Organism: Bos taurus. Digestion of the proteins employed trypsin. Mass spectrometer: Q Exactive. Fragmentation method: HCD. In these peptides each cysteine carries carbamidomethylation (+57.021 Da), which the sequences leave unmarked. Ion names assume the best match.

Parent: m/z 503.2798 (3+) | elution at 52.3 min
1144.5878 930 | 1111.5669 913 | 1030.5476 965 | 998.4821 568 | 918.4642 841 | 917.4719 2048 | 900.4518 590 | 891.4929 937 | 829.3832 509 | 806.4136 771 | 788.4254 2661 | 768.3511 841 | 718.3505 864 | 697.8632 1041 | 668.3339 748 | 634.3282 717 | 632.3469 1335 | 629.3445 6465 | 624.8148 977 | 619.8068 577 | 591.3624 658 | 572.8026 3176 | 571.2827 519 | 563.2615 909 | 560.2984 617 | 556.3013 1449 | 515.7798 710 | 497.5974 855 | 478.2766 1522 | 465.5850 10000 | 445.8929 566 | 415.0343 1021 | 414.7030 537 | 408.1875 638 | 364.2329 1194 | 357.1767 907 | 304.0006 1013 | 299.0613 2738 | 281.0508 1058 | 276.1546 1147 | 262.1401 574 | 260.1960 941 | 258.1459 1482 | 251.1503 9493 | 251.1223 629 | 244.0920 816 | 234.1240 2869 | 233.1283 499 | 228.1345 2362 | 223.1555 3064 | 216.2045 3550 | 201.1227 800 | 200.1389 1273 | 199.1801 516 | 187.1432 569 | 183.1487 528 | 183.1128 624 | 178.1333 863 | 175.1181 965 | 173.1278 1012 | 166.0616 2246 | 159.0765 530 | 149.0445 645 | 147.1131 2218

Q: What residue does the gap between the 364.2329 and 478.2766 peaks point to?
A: Here the gap is 114.0437, a match for asparagine (N) with its residue mass of 114.0429.

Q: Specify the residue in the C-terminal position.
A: It is lysine (K).

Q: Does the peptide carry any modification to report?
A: No.

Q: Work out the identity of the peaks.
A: 147.1131: y1; 200.1389: internal IN-CO; 223.1555: a2; 228.1345: internal IN; 244.0920: internal EN; 251.1503: b2; 258.1459: y2-H2O; 276.1546: y2; 357.1767: internal NIE; 364.2329: b3; 465.5850: y11+++; 478.2766: b4; 497.5974: prec-NH3+++; 515.7798: y8++; 572.8026: y9++; 591.3624: b5; 629.3445: y10++; 697.8632: y11++; 788.4254: y6; 900.4518: y7-NH3; 917.4719: y7; 1030.5476: y8; 1144.5878: y9

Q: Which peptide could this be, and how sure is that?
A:
- LHINIENLREEK	firm